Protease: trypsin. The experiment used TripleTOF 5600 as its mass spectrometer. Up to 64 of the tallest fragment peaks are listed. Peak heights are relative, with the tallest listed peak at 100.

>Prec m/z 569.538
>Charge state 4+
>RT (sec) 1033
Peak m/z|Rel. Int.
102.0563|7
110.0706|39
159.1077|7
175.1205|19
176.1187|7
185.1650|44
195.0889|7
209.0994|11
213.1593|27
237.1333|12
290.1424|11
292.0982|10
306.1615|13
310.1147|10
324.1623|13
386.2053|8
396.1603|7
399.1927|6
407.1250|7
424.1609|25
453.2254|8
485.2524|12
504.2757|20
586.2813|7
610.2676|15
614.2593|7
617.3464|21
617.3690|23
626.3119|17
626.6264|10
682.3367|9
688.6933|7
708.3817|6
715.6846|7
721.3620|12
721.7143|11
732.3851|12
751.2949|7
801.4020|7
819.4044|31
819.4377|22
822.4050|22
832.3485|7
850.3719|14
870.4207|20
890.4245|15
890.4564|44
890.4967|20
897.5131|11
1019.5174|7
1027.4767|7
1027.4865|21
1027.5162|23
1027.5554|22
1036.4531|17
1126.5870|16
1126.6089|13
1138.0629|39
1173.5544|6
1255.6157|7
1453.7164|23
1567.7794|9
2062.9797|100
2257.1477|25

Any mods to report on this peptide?
No, none to report.

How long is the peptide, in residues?
21 residues.

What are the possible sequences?
1) LVSVHGDNPTEVHASDLTLDR (prob. 99%)

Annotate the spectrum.
| m/z | ion |
|---|---|
| 102.0563 | imm E |
| 110.0706 | imm H |
| 175.1205 | y1 |
| 185.1650 | a2 |
| 195.0889 | int(HG) |
| 213.1593 | b2 |
| 237.1333 | int(VH) |
| 290.1424 | y2 |
| 310.1147 | int(HGD) |
| 386.2053 | y3-NH3 |
| 485.2524 | y13^3 |
| 504.2757 | y4 |
| 617.3690 | y5 |
| 721.3620 | y20^3 |
| 732.3851 | y6 |
| 801.4020 | y7-H2O |
| 819.4044 | y7 |
| 822.4050 | b8 |
| 870.4207 | y16^2 |
| 890.4564 | y8 |
| 1027.5162 | y9 |
| 1126.5870 | y10 |
| 1138.0629 | prec^2 |
| 1255.6157 | y11 |
| 1453.7164 | y13 |
| 1567.7794 | y14 |
| 2062.9797 | y19 |

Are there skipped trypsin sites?
Missed cleavages: none.

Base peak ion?
Assignment for m/z 2062.9797: y19, i.e. the last 19 residues (SVHGDNPTEVHASDLTLDR), charge 1+.

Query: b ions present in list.
b2 and b8.